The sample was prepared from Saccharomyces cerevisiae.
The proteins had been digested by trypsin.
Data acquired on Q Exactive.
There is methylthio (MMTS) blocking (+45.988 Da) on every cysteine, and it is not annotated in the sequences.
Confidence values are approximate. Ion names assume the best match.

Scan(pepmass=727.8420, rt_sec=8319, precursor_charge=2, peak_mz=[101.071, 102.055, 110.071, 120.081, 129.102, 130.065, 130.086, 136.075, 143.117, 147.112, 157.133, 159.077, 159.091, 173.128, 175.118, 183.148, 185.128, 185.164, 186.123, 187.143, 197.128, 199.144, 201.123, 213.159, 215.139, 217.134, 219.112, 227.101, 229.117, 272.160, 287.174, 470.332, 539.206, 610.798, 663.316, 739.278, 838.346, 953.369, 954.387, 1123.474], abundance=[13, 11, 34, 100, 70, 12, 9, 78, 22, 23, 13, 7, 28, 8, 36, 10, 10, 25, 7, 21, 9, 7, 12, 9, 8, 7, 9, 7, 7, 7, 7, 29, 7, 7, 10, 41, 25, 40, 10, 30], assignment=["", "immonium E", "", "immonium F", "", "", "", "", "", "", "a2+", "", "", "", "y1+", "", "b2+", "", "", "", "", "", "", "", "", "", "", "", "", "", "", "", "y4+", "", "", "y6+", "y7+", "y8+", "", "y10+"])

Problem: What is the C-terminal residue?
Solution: Arginine, i.e. R.

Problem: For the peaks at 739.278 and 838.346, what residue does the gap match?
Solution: Gap 99.068: valine (V), residue mass 99.068.

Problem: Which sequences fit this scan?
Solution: LAFGLDVAECTNR
Probability correct: 99%

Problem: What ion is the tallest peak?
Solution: m/z 120.081: immonium F, the immonium ion of phenylalanine.

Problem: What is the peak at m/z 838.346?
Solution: That peak, m/z 838.346, is y7+: the last 7 residues (VAECTNR), charge 1+.

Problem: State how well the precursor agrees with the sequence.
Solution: With a calculated m/z of 727.8420, the error comes to +0.1 ppm.